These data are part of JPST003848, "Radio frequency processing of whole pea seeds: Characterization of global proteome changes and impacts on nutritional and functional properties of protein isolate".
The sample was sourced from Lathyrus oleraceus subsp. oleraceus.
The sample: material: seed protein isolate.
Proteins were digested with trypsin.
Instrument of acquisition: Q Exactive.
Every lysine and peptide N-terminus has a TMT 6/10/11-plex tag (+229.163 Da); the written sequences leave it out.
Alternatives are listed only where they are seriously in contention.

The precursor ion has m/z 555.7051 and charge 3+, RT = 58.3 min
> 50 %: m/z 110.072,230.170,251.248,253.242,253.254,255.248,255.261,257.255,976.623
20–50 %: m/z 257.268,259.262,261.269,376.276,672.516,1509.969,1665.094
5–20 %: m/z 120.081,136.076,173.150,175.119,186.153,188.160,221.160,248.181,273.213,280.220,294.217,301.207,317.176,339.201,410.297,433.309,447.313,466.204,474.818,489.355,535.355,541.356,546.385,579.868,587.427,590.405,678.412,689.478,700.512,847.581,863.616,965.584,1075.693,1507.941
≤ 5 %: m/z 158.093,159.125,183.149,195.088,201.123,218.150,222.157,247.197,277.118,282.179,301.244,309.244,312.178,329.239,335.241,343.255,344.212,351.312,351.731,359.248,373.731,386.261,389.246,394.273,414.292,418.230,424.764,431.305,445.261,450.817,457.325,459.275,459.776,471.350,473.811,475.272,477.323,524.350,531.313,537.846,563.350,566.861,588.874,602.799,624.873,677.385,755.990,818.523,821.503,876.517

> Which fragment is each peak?
- cleaved tag, 230.170
- b4, 976.623
- y1, 376.276
- p, 1665.094
- a2, 672.516
- b3, 847.581
- y3, 590.405
- F immonium, 120.081
- b1^2+, 294.217
- y2, 489.355
- b5, 1075.693
- b2, 700.512
- b6-H2O^2+, 579.868
- b1, 587.427
- y4, 689.478
- y6, 965.584
- b6^2+, 588.874
- y5, 818.523
- y2-H2O, 471.350
- y1-NH3, 359.248

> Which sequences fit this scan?
KIFEVTLK (0.99)

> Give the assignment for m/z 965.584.
The m/z 965.584 peak is y6, meaning the last 6 residues (FEVTLK), charge 1+.

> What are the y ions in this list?
y1, y2, y3, y4, y5 and y6.